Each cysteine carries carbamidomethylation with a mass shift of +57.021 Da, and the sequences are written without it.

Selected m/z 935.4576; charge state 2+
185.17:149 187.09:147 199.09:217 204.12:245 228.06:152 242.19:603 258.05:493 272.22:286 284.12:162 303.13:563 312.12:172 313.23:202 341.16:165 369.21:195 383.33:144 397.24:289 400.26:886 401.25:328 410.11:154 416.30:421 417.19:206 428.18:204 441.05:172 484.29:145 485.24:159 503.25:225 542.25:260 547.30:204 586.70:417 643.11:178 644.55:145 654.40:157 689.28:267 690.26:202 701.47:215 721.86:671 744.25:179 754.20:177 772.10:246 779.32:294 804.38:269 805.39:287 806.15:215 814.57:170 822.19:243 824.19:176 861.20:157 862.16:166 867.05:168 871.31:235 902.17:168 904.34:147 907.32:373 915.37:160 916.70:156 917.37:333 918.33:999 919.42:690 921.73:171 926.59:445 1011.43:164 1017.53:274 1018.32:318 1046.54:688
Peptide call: GIAADPEGLLQEEDLDGK, secure, 99%
Theoretical neutral mass: 1868.9004 Da
Precursor error: +0.2 ppm
Explained intensity: 30%
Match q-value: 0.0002
Observed mass: 1868.901 Da
Peak assignments: 187.09 [y2-NH3], 204.12 [y2], 242.19 [b3], 313.23 [b4], 400.26 [a5], 410.11 [b5-H2O], 428.18 [b5], 547.30 [y5], 654.40 [b7], 721.86 [y13 2+], 805.39 [y7], 907.32 [y17 2+], 915.37 [y8-H2O], 926.59 [parent-H2O 2+], 1046.54 [y9]

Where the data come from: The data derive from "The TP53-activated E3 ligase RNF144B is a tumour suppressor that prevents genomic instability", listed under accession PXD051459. The specimen is from Mus musculus. Recorded for this sample: material: oncogene-expressing (E1A, HRas G12V) mouse embryonic fibroblasts; genotype: Rnf144b knockdown (shRNA); medium: DMEM with 10% FBS. Digestion protease: trypsin. The spectra come from Orbitrap Eclipse, and fragmentation was by HCD. Fragments were measured at unit resolution, so match them within 0.5 m/z.